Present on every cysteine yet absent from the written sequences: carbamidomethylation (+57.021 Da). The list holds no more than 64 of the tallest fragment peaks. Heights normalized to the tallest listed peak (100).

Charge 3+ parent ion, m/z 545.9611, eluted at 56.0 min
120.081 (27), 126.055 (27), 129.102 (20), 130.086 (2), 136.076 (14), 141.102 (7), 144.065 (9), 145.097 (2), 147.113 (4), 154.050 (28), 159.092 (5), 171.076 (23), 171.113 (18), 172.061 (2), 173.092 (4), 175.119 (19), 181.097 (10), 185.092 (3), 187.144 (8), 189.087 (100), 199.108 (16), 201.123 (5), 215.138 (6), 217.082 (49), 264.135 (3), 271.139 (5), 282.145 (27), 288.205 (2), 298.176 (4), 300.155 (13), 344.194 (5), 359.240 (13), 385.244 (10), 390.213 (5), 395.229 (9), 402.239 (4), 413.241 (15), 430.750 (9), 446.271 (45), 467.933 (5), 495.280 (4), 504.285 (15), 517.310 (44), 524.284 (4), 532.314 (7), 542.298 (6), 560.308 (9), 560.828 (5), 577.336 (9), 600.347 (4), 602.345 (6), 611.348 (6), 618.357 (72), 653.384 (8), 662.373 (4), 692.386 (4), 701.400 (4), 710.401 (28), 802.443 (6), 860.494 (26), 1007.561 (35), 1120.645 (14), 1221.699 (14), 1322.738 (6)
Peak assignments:
m/z 175.12: y1 +R
m/z 288.21: y2 +L
m/z 359.24: y3 +A
m/z 446.27: y4 +S
m/z 517.31: y5 +A
m/z 618.36: y6 +T
m/z 860.49: y7 +K[+114.0429]
m/z 430.75: y7 2+
m/z 1007.56: y8 +F
m/z 504.29: y8 2+
m/z 1120.65: y9 +L
m/z 560.83: y9 2+
m/z 1221.70: y10 +T
m/z 611.35: y10 2+
m/z 1322.74: y11 +T
m/z 710.40: y12 2+ +P
m/z 217.08: b2 +SE
m/z 600.35: y6-H2O
m/z 495.28: y8-H2O 2+
m/z 602.35: y10-H2O 2+
m/z 701.40: y12-H2O 2+
m/z 189.09: a2
m/z 145.10: int(TA-CO)
m/z 171.11: int(PT-CO)
m/z 173.09: int(TA)
m/z 181.10: int(PT-H2O)
m/z 187.14: int(TL-CO)
m/z 199.11: int(PT)
m/z 215.14: int(TL)
m/z 282.15: int(PTT-H2O)
m/z 300.16: int(PTT)
m/z 344.19: int(K[+114.0429]T)
m/z 390.21: int(FK[+114.0429])
m/z 413.24: int(PTTL)
m/z 560.31: int(PTTLF)
m/z 802.44: int(PTTLFK[+114.0429])
m/z 120.08: immonium F
Possible sequences:
  SEPTTLFK[+114.0429]TASALR: 99%
PTMs: a diglycine remnant of ubiquitin on K8 | Mass error: -0.8 ppm | Bond coverage: 12 of 13 | Stretches of unproven order: S1-E2

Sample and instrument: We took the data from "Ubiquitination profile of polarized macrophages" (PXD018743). Sampled organism(s): Mus musculus. Recorded for this sample: material: macrophages; treatment: lipopolysaccharide; extract: K-ε-GG ubiquitin remnant peptide enrichment. Protease for the digest: trypsin. These are HCD spectra acquired on Q Exactive.